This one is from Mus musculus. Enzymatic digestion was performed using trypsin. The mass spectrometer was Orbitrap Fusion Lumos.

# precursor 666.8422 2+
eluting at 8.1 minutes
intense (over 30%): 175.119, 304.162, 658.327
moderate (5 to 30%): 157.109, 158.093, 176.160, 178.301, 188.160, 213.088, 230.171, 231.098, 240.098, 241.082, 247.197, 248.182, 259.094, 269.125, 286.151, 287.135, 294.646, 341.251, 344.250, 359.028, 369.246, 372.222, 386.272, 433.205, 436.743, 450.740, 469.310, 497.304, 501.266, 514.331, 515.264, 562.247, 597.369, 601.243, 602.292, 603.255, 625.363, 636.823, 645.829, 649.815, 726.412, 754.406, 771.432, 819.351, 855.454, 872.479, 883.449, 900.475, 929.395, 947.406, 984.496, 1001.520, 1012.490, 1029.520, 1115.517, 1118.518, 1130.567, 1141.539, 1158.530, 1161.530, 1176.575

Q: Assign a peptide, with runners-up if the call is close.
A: {"(+229.16)-RQQEEEER": "99%"}

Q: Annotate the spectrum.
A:
- y1, 175.119
- y2, 304.162
- prec-17(2+), 658.327
- whole tag, 230.171
- y1-17, 158.093
- b4-17, 754.406
- y3, 433.205
- b1, 386.272
- a6, 1001.520
- b3-17, 625.363
- b6-17, 1012.490
- b5-17, 883.449
- b4, 771.432
- b5, 900.475
- b6, 1029.520
- EE-18 internal, 241.082
- y2-17, 287.135
- b6(2+), 515.264
- a5, 872.479
- EE-28 internal, 231.098
- y7, 947.406
- b2-17, 497.304
- b2, 514.331
- y6, 819.351
- b5(2+), 450.740
- y7-18, 929.395
- EE internal, 259.094
- y4, 562.247
- b7-17, 1141.539
- y1-18, 157.109
- y2-18, 286.151